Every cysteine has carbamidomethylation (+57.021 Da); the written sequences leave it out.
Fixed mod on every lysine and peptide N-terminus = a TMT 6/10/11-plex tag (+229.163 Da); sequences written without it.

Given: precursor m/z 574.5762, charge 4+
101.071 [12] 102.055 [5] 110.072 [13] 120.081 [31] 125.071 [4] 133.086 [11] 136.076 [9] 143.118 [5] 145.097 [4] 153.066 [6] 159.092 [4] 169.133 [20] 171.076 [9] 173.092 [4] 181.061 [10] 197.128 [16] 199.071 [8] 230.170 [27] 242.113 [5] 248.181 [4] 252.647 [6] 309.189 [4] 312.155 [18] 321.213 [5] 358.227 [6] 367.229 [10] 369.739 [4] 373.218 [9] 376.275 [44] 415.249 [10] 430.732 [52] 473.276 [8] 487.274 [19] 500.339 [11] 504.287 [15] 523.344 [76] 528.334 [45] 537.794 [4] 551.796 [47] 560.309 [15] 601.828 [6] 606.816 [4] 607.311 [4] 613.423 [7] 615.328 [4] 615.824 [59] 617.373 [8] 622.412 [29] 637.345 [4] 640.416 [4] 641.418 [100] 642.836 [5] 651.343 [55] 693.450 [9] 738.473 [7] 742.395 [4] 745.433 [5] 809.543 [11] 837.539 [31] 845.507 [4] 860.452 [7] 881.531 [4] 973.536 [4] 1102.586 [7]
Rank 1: HHLQDLEQALSTAVFK, 0.99
Mods: only the fixed ones; Error: -1.4 ppm; Share of listed intensity explained: 58%; Cleavages seen: 14 of 15; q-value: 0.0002; Measured neutral mass: 2294.276 Da
Peak identities:
  101.071 imm Q
  102.055 imm E
  110.072 imm H
  120.081 imm F
  145.097 internal TA-CO
  173.092 internal TA
  230.170 intact tag
  252.647 b2++
  309.189 b3++
  367.229 b1+
  373.218 b4++
  376.275 y1+
  430.732 b5++
  487.274 b6++
  504.287 b2+
  523.344 y2+
  551.796 b7++
  606.816 b8-H2O++
  607.311 b8-NH3++
  615.824 b8++
  617.373 b3+
  622.412 y3+
  642.836 b9-NH3++
  651.343 b9++
  693.450 y4+
  742.395 b11-H2O++
  745.433 b4+
  860.452 b5+
  881.531 y6+
  973.536 b6+
  1102.586 b7+

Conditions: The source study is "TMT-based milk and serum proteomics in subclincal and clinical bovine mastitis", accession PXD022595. The sample was sourced from Bos taurus. Naturally occurring bovine mastitis was studied by quantifying milk and serum proteome changes in healthy cows, cows with subclinical mastitis and cows with clinical mastitis. Samples from individual cows were TMT sixplex labelled together with a pooled internal standard and analysed by shotgun LC-MS/MS; these runs are the serum sets. Protease: trypsin. Recorded on Q Exactive.